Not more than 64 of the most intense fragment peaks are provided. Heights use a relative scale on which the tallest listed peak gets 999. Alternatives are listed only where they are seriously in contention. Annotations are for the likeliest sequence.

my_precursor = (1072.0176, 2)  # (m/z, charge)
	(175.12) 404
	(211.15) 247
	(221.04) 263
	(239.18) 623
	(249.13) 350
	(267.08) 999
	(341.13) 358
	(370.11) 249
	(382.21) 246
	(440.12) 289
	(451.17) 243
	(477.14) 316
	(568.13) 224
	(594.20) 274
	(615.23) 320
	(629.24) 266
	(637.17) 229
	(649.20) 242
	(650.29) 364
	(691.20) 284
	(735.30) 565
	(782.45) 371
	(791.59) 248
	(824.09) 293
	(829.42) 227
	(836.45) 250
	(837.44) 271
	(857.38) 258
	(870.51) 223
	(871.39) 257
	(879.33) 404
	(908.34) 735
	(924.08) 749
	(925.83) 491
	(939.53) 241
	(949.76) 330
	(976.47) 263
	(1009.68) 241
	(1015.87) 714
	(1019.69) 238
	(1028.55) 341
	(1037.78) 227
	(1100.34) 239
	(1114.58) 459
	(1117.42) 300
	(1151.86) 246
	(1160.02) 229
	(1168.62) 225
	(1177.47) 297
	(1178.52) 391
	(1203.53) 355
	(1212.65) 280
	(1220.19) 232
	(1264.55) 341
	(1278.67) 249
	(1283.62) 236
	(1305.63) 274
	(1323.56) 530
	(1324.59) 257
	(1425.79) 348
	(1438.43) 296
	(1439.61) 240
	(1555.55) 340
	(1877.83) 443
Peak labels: b2 = 267.08, y8 = 908.34, a2 = 239.18, y12 = 1323.56, y1 = 175.12, b4 = 477.14, y6-NH3 = 691.20, y12-H2O = 1305.63, y7 = 837.44, y12 iso1 = 1324.59
Candidate: HEPLLDDTTNVAEVFASER
Confidence: 90%
Competing matches: none
Modifications: none
Error: -1.1 ppm
Cleavages seen: 6 of 18
From protein: glycerophosphodiester phosphodiesterase (Tery_2777, Q110W5)
Precursor neutral mass: 2142.021 Da

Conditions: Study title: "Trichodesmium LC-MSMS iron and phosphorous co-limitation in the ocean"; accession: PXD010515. Organism of origin: Trichodesmium erythraeum IMS101. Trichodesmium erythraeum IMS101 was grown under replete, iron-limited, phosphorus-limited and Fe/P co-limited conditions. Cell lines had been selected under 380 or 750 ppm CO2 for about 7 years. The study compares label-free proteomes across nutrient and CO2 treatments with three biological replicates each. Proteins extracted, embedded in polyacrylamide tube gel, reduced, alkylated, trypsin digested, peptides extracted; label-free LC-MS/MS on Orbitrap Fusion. The protein sample was treated with trypsin for digestion. Which instrument? Orbitrap Fusion. MS2 resolution: low (0.5 m/z tolerance).